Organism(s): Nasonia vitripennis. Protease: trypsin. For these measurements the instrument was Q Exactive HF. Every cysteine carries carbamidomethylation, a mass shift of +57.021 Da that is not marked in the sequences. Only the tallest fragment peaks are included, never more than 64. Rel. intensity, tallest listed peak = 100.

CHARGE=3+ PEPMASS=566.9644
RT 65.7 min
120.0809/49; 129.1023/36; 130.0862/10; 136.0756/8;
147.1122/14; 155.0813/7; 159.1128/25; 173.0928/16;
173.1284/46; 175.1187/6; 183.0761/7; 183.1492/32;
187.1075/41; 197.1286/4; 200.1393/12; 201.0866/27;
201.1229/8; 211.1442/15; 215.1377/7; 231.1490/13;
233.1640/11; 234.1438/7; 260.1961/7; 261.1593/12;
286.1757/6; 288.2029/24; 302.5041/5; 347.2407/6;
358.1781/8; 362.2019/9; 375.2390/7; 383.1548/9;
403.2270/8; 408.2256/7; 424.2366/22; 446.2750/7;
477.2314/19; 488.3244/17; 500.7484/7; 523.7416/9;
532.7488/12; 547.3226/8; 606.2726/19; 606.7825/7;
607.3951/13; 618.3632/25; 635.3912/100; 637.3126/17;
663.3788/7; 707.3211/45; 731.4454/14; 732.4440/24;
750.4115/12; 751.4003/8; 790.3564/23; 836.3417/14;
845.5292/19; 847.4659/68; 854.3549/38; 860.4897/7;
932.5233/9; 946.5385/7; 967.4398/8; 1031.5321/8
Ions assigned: 147.1122 = y1 +K; 234.1438 = y2 +S; 362.2019 = y3 +Q; 477.2314 = y4 +D; 606.2726 = y5 +E; 707.3211 = y6 +T; 854.3549 = y7 +M[+15.9949]; 967.4398 = y8 +L; 532.7488 = y9²⁺ +P; 375.2390 = b3 +KVF; 488.3244 = b4 +L; 635.3912 = b5 +F; 732.4440 = b6 +P; 845.5292 = b7 +L; 129.1023 = y1-H2O; 130.0862 = y1-NH3; 173.0928 = y3-NH3²⁺; 790.3564 = y7-CH4SO; 836.3417 = y7-H2O; 500.7484 = y9-CH4SO²⁺; 523.7416 = y9-H2O²⁺; 211.1442 = b2-NH3; 618.3632 = b5-NH3; 347.2407 = a3; 607.3951 = a5; 233.1640 = internal FL-CO; 261.1593 = internal FL; 358.1781 = internal PLM[+15.9949]; 408.2256 = internal FLF; 120.0809 = F immonium
Best match: KVFLFPLM[+15.9949]TEDQSK
Conf.: firm, 99%
PTMs: oxidation on M8 | Theoretical neutral mass: 1697.8698 Da | Intensity explained: 54% | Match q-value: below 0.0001 | Neutral mass: 1697.871 Da | Order taken from the database: K1-F3